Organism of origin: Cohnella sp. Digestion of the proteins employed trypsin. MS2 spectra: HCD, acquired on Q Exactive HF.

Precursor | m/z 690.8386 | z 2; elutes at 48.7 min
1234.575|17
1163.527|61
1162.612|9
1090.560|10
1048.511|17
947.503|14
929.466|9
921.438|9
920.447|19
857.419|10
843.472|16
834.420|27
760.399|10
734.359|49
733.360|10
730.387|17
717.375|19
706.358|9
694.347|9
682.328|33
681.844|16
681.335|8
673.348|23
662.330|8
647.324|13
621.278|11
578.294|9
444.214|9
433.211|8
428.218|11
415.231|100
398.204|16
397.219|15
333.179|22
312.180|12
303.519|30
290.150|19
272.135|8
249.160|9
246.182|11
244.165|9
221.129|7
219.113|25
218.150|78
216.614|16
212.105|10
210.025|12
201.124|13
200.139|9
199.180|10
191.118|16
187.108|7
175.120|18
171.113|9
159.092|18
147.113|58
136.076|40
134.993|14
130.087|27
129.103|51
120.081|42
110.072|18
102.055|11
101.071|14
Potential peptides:
* RDWYIWQDAK (99%)
PTMs: none; Calculated mass: 1379.6622 Da; Intensity explained: 47%; Cleavages seen: 7 of 9; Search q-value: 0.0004; Observed mass: 1379.663 Da; Order not fixed by the main ion series: R1-D2, W3-Y4
Fragment assignments:
1234.575|17 "b9"
1163.527|61 "b8"
1162.612|9 "none"
1090.560|10 "none"
1048.511|17 "b7"
947.503|14 "none"
929.466|9 "none"
921.438|9 "none"
920.447|19 "b6"
857.419|10 "none"
843.472|16 "none"
834.420|27 "none"
760.399|10 "y6"
734.359|49 "b5"
733.360|10 "none"
730.387|17 "none"
717.375|19 "none"
706.358|9 "none"
694.347|9 "none"
682.328|33 "prec-17^2"
681.844|16 "prec-18^2"
681.335|8 "none"
673.348|23 "none"
662.330|8 "none"
647.324|13 "y5"
621.278|11 "b4"
578.294|9 "none"
444.214|9 "y4-17"
433.211|8 "none"
428.218|11 "none"
415.231|100 "none"
398.204|16 "none"
397.219|15 "none"
333.179|22 "y3"
312.180|12 "none"
303.519|30 "none"
290.150|19 "none"
272.135|8 "b2"
249.160|9 "none"
246.182|11 "none"
244.165|9 "none"
221.129|7 "none"
219.113|25 "none"
218.150|78 "y2"
216.614|16 "none"
212.105|10 "none"
210.025|12 "none"
201.124|13 "y2-17"
200.139|9 "y2-18"
199.180|10 "none"
191.118|16 "none"
187.108|7 "none"
175.120|18 "none"
171.113|9 "none"
159.092|18 "imm W"
147.113|58 "y1"
136.076|40 "imm Y"
134.993|14 "none"
130.087|27 "y1-17"
129.103|51 "y1-18"
120.081|42 "none"
110.072|18 "none"
102.055|11 "none"
101.071|14 "imm Q"